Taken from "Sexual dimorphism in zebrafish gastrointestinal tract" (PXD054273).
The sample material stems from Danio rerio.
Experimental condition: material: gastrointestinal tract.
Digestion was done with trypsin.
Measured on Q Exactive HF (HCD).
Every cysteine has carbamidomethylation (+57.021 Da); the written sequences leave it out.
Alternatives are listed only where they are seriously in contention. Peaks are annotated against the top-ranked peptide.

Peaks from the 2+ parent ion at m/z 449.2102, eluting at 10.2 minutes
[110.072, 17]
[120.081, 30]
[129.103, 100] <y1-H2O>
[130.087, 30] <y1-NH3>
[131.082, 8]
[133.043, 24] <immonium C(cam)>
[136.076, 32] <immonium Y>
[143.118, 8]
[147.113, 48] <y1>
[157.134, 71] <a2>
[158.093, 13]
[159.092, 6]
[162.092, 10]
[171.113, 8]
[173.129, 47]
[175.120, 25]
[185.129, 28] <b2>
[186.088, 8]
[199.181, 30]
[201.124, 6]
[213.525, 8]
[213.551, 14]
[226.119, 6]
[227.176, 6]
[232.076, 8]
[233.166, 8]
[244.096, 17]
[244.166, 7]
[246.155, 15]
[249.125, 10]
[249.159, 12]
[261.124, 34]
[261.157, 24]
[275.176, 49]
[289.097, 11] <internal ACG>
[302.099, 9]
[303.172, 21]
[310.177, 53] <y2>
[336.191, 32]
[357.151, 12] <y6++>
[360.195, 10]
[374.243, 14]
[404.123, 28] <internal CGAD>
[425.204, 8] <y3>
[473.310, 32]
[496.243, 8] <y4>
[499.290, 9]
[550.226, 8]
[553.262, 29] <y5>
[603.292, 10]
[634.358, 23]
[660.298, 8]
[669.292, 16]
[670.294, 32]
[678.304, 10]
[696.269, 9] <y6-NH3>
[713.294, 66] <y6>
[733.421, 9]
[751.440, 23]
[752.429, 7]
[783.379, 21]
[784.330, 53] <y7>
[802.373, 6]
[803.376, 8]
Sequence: LACGADYK
How sure: 99%
Lower-ranked matches: none
Molecular formula: C38H60N10O13S
Theoretical neutral mass: 896.4062 Da
Backbone bonds with an ion: 7 of 7
Precursor neutral mass: 896.406 Da